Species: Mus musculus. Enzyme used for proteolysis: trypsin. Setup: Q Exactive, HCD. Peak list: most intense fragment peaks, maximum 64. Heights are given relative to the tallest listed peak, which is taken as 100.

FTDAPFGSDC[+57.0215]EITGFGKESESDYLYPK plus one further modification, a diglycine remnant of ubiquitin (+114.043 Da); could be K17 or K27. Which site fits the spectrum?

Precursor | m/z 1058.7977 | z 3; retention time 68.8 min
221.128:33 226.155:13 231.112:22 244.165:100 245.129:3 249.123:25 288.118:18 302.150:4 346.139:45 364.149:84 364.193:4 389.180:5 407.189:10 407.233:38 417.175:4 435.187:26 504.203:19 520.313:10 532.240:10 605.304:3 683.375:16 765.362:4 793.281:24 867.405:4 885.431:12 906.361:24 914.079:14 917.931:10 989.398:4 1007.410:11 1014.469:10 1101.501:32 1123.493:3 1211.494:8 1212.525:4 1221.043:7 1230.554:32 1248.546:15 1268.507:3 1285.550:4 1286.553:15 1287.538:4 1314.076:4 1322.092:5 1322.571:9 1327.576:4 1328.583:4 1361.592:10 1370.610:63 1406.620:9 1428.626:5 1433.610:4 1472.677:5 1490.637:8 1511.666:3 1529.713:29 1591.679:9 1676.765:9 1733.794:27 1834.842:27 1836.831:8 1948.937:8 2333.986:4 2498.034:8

The evidence from y_2 at 244.165, y_3 at 407.233 and y_10 at 1230.554 fits K17 and not K27. FTDAPFGSDC[+57.0215]EITGFGK[+114.0429]ESESDYLYPK, with K17 as the site.

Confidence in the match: 0.99
Identified fragments: a_2 (221.13); y_2-H2O (226.16); b_2-H2O (231.11); y_2 (244.17); internal PF (245.13); b_2 (249.12); internal TDA (288.12); internal PFG (302.15); b_3-H2O (346.14); b_3 (364.15); internal PFGS (389.18); a_4 (407.19); y_3 (407.23); b_4-H2O (417.18); b_4 (435.19); y_4 (520.31); b_5 (532.24); y_5 (683.38); y_12(2+) (765.36); y_14(2+) (867.41); y_7 (885.43); y_15(2+) (917.93); y_8 (1014.47); y_9 (1101.50); y_10-H2O (1212.53); y_10 (1230.55); y_21(2+) (1248.55); y_22(2+) (1322.09); y_23-H2O(2+) (1361.59); y_23(2+) (1370.61); y_11 (1472.68); y_12 (1529.71); y_13 (1676.77); y_14 (1733.79); y_15 (1834.84); y_19-H2O (2333.99)